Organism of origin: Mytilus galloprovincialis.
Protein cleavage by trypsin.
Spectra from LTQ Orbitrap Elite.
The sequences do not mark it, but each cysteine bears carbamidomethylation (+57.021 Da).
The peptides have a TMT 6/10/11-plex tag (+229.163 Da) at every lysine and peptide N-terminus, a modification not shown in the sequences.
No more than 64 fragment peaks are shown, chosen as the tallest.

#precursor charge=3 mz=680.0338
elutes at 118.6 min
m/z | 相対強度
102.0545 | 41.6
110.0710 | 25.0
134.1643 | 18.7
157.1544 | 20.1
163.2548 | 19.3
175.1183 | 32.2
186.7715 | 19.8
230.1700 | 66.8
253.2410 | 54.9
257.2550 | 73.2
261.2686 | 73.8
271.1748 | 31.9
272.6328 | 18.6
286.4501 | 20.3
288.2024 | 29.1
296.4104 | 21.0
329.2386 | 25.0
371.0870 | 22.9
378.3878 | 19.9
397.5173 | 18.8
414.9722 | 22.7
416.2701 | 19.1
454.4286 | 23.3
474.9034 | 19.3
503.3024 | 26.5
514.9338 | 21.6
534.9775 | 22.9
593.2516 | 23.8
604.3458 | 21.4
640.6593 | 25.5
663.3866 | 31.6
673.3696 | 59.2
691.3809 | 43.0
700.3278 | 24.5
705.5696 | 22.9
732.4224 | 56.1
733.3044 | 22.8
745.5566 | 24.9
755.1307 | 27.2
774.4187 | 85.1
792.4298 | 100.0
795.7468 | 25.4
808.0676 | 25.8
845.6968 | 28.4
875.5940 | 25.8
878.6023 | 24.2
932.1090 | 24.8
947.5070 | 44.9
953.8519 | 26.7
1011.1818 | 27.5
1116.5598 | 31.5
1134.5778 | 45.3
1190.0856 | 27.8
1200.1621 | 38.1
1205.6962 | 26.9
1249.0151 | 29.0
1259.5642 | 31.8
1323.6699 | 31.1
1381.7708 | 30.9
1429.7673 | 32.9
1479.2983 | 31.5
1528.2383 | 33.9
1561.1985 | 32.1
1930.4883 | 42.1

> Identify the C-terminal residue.
It is arginine (R).

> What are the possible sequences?
1) VSSTSTLGESQTITELR: 99%

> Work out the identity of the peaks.
imm. E	102.0545
y1	175.1183
cleaved tag	230.1700
y2-NH3	271.1748
y2	288.2024
b1	329.2386
b2	416.2701
b3	503.3024
b4	604.3458
a5	663.3866
b5-H2O	673.3696
b5	691.3809
y6	732.4224
b6-H2O	774.4187
b6	792.4298
y8	947.5070
y10-NH3	1116.5598